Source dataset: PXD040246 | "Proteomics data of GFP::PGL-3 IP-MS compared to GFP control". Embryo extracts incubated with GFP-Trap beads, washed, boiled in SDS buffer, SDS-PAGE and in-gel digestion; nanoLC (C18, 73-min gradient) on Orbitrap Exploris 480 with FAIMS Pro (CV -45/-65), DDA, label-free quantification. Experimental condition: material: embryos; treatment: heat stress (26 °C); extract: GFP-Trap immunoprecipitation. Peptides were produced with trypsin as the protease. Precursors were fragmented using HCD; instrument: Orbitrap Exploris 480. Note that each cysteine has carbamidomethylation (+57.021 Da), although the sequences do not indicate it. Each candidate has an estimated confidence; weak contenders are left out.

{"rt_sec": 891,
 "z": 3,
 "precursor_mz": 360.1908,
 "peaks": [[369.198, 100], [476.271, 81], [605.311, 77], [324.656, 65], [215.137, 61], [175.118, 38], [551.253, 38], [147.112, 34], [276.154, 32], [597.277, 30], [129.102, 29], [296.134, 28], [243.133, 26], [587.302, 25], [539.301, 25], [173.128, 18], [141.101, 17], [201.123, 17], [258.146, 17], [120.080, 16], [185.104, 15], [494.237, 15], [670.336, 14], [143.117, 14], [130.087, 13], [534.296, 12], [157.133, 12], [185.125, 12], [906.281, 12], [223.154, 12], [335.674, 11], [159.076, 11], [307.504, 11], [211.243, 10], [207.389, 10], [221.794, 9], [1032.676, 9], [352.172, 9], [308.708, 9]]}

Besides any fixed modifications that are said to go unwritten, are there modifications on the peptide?
None.

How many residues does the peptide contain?
Length: 10 residues.

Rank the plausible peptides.
1. GTHIMGIGHR: secure

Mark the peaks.
b2 at 159.08, y1 at 175.12, y3++ at 185.10, b3 at 296.13, y6++ at 335.67, y3-NH3 at 352.17, y3 at 369.20, y5 at 539.30, b6 at 597.28, y6 at 670.34

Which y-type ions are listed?
y1, y3, y5 and y6.

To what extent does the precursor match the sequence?
The deviation from the calculated m/z of 360.1907 is +0.4 ppm.